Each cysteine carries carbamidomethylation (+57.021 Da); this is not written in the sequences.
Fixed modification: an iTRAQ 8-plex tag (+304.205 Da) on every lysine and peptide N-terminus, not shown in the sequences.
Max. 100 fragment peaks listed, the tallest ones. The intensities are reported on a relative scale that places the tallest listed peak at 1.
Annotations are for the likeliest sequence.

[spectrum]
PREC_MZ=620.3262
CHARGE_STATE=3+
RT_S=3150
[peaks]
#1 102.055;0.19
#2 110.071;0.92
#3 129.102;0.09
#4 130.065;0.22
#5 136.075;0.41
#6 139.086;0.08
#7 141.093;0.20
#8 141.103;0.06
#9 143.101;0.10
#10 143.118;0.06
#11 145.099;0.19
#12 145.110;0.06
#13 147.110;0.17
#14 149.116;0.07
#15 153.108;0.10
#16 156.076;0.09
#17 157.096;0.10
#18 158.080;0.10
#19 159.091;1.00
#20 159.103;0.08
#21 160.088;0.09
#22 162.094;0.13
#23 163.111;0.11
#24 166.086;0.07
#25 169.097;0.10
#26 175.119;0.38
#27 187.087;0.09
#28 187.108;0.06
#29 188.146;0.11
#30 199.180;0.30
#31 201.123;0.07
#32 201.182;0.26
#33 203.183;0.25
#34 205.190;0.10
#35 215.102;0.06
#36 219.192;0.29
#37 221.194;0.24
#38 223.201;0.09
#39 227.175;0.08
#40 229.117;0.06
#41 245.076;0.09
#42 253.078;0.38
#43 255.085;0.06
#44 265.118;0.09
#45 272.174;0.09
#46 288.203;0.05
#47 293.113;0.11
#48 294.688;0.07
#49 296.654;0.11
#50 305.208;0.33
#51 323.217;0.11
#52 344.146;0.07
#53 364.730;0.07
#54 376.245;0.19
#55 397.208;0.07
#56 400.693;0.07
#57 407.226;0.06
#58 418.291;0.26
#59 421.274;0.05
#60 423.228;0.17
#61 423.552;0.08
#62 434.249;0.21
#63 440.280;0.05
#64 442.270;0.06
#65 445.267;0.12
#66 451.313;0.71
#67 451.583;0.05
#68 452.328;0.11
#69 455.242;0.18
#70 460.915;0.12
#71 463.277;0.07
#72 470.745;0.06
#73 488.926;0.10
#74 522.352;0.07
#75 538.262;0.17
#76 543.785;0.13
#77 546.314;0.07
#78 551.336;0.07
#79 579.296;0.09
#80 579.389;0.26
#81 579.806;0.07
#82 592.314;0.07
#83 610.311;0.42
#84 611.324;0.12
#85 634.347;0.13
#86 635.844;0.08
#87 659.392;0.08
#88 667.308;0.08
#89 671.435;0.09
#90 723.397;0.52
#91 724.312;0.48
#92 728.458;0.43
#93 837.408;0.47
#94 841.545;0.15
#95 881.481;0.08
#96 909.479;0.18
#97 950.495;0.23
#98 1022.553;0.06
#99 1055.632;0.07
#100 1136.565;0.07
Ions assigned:
y1	175.12
y4	538.26
y5	667.31
y6	724.31
y7	837.41
y8	950.50
y9	1136.57
b1	376.25
b2	463.28
b3	610.31
b4	723.40
b5	909.48
b6	1022.55
b2-H2O	445.27
b3-CH4SO	546.31
b3-H2O	592.31
a5	881.48
immonium E	102.06
immonium Y	136.08
immonium W	159.09
whole tag	305.21
Leading candidate: ASM[Oxidation]IWIIGEYAER
Chance of being right: 0.99
Alternatives: nothing close
Modified residues: oxidation on M3 | Elemental formula: C77[13C]7H131N20[15N]O24S | Mass error: -1.8 ppm | Matched intensity: 34% | Backbone bonds with an ion: 10 of 12 | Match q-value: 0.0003 | Protein match: AP complex subunit beta (C7M84_024422, A0A3R7PTT3) | Organism: Penaeus vannamei | Observed mass: 1857.957 Da | Order taken from the database: Y10-E12

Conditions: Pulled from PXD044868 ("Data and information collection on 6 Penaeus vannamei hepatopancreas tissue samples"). The biological material was derived from Penaeus vannamei. Peptides were generated by digestion with trypsin. Instrument: Q Exactive HF.